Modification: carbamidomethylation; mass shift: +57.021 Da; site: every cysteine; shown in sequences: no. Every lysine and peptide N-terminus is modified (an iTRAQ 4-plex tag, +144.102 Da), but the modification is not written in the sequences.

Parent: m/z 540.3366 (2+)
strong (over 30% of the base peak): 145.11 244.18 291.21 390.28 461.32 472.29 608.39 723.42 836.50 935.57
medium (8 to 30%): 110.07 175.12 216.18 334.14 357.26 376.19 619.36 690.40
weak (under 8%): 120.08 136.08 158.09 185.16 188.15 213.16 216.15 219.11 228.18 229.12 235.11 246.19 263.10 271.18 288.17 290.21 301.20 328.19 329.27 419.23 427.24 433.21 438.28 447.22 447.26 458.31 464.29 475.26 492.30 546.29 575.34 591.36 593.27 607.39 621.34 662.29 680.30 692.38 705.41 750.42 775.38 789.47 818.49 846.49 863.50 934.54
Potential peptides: {"VIDFAVK": "99%"}
Modified residues: only the fixed ones; Monoisotopic mass: 1078.6630 Da; Precursor error: -4.0 ppm; Matched intensity: 80%; Observed mass: 1078.659 Da; Stretches of unproven order: none
Explained peaks:
mz,ion
120.08,immonium F
145.11,whole tag
216.18,a1
219.11,int FA
229.12,int ID
235.11,int DF-CO
244.18,b1
263.10,int DF
291.21,y1
329.27,a2
334.14,int DFA
357.26,b2
376.19,int IDF
390.28,y2
433.21,int DFAV
447.22,int IDFA
461.32,y3
472.29,b3
591.36,y4-NH3
608.39,y4
619.36,b4
690.40,b5
705.41,y5-H2O
723.42,y5
789.47,b6
818.49,y6-H2O
836.50,y6

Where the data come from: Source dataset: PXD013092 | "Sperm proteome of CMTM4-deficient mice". The sample was sourced from Mus musculus. Sample conditions: material: sperm; itraq mix: Cmtm4 knockout and wild type. Digestion was done with trypsin. Data were collected on Q Exactive.